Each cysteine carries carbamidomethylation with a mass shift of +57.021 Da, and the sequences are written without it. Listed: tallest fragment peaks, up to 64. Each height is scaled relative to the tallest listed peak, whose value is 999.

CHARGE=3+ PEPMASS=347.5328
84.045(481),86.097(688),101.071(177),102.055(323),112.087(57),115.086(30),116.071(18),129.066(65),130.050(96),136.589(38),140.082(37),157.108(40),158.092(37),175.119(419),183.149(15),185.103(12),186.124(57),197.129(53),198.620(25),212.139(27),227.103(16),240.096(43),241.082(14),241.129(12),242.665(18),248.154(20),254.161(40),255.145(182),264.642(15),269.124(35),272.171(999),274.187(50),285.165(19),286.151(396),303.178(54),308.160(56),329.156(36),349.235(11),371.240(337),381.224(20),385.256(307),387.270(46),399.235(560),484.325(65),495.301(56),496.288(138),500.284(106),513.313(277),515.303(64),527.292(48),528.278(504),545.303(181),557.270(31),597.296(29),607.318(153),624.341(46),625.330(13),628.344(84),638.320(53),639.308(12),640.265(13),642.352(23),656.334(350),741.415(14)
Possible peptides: {"REIEQLPR": "99%"}
Modifications: none | Calculated monoisotopic mass: 1039.5774 Da | Error: -0.8 ppm | Precursor neutral mass: 1039.577 Da | Order not shown by the fragments: R1-E2
Assigned peaks: 84.045: imm E-18; 86.097: imm L/I; 101.071: imm Q; 102.055: imm E; 112.087: imm R-17; 136.589: y2^2; 157.108: y1-18; 158.092: y1-17; 175.119: y1; 254.161: y2-18; 255.145: y2-17; 264.642: b4^2; 269.124: b2-17; 272.171: y2; 286.151: b2; 371.240: a3; 381.224: b3-18; 385.256: y3; 399.235: b3; 495.301: y4-18; 496.288: y4-17; 500.284: a4; 513.313: y4; 528.278: b4; 624.341: y5-18; 625.330: y5-17; 628.344: a5; 638.320: b5-18; 639.308: b5-17; 642.352: y5; 656.334: b5

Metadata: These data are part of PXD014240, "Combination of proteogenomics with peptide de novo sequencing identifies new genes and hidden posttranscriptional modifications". Organism of origin: Sordaria macrospora. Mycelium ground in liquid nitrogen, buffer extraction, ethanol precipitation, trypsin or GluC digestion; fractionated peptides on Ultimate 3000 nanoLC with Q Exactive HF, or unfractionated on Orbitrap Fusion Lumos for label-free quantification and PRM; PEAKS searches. Digestion enzyme: trypsin.